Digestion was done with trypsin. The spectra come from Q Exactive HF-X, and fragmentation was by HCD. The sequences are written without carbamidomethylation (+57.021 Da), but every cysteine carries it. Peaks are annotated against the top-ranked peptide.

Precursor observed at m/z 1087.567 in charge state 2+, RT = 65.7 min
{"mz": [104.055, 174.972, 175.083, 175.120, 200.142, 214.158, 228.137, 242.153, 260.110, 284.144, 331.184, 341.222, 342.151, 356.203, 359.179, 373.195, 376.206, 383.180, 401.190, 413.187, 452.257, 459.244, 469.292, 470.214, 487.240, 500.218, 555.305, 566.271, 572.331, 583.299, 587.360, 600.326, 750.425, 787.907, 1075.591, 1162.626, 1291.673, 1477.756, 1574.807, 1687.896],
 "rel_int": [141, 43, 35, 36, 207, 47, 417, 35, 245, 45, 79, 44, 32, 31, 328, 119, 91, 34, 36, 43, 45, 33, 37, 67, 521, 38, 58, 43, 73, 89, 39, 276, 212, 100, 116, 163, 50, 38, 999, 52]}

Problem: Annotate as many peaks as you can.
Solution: 104.055 is immonium M, 175.120 is y1+, 200.142 is a2+, 214.158 is internal QI-CO, 228.137 is b2+, 242.153 is internal QI, 260.110 is internal MQ, 284.144 is internal PW, 331.184 is a3+, 342.151 is b3-NH3+, 359.179 is b3+, 373.195 is internal LMQ, 413.187 is internal PWE, 459.244 is a4+, 470.214 is b4-NH3+, 487.240 is b4+, 500.218 is internal PWES, 572.331 is a5+, 583.299 is b5-NH3+, 587.360 is y5+, 600.326 is b5+, 750.425 is y6+, 787.907 is y13++, 1075.591 is y9+, 1162.626 is y10+, 1291.673 is y11+, 1477.756 is y12+, 1574.807 is y13+, 1687.896 is y14+

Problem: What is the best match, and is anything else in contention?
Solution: NLMQIPWESPIDYGLLER [very high, 99%]

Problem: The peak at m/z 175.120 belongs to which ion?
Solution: That peak, m/z 175.120, is y1+: the last residue (R), charge 1+.

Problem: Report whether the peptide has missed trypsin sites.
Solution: No, none.

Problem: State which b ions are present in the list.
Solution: b2, b3, b4 and b5.